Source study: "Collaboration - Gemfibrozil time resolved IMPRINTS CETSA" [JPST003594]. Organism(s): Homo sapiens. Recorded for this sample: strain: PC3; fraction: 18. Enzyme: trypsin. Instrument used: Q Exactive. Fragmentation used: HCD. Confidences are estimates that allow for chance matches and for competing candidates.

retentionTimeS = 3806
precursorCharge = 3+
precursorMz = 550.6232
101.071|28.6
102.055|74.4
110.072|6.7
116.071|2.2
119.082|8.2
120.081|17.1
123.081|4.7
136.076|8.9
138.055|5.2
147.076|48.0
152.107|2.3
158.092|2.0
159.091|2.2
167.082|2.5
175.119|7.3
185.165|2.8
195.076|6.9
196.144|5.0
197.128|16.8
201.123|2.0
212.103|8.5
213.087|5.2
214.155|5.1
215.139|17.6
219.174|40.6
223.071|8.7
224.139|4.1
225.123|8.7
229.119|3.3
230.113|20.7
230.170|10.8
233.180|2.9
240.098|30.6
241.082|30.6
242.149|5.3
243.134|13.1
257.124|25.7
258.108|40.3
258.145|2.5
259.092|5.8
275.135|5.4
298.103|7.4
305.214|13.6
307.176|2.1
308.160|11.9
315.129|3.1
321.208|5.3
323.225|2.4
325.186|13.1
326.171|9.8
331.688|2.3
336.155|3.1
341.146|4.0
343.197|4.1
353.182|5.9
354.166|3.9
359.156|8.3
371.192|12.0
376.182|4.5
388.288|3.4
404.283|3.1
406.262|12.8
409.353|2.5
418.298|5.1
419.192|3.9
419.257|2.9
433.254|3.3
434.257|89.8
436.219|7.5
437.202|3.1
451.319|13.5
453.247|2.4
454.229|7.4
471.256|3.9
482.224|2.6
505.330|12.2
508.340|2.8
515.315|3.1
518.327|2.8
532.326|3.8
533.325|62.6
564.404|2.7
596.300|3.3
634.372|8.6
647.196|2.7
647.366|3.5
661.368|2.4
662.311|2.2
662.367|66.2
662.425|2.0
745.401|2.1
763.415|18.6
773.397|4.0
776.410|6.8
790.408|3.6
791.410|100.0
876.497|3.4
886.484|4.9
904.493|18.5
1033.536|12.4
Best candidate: [TMTpro]-EVEELEQLTQQ - very high
Backbone bonds with an ion: 9 of 10; Species: Homo sapiens; Termini: one end was not made by the enzyme; Order not fixed by the main ion series: Q7-L8
Assignments:
ion	m/z
imm(Q)	101.071
imm(E)	102.055
y_1	147.076
internal-LT-18	197.128
internal-VE-28	201.123
internal-TQ-18	212.103
internal-QL-28	214.155
internal-LT	215.139
internal-EL-18	225.123
internal-VE	229.119
internal-TQ	230.113
internal-EE-18	241.082
internal-QL	242.149
internal-EL	243.134
y_2-18	257.124
y_2-17	258.108
internal-EE	259.092
y_2	275.135
cleaved tag	305.214
internal-QLT-18	325.186
internal-QLT	343.197
internal-LEQ-18	353.182
y_3-17	359.156
internal-LEQ	371.192
y_3	376.182
a_1	406.262
b_1	434.257
y_4-18	471.256
a_2	505.330
b_2-18	515.315
b_2	533.325
a_3	634.372
b_3	662.367
a_4	763.415
b_4-18	773.397
b_4	791.410
a_5	876.497
b_5-18	886.484
b_5	904.493
b_6	1033.536